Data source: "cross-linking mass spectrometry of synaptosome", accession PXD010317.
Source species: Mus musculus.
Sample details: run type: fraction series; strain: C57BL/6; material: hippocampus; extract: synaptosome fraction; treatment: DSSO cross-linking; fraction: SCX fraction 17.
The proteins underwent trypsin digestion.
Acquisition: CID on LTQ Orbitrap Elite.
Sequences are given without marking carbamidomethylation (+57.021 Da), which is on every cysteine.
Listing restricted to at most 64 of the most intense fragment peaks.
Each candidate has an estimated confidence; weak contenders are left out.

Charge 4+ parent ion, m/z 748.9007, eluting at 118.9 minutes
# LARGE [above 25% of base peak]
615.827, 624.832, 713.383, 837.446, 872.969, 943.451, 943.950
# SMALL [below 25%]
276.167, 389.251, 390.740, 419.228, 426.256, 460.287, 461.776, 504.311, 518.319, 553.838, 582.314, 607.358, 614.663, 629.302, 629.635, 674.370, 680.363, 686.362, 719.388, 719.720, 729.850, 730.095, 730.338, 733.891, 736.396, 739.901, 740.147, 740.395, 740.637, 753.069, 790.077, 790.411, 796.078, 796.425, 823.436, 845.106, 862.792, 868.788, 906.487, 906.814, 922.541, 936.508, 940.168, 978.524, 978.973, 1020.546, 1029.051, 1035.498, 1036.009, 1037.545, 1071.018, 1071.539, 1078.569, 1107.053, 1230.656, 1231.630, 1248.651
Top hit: VSYRPTQVGRLDSSVVPNTVTEFAITR
Est. probability: 90%
Precursor mass error: -1.4 ppm
Share of listed intensity explained: 60%
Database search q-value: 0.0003
Source protein: Tenascin-R (Tnr, Q8BYI9)
Position in protein: 896-922
Organism: Mus musculus
Fragment assignments:
872.97: b16++
624.83: y11++
837.45: y7
615.83: y11-H2O++
719.72: b20+++ M+1
906.81: b25+++ M+1
823.44: b15++
868.79: b24+++
719.39: b20+++
389.25: y3
906.49: b25+++
607.36: y5
686.36: b19+++
460.29: y4
736.40: y6
582.31: b16+++
940.17: b26+++
845.11: b23+++
1248.65: y11
936.51: y8
1230.66: y11-H2O
276.17: y2
1029.05: b19++
1078.57: b20++
1231.63: y11-NH3
1020.55: y9-NH3
978.52: b18++
753.07: b21+++
796.08: b22+++
674.37: y12++
419.23: y7++
1037.55: y9
614.66: b17+++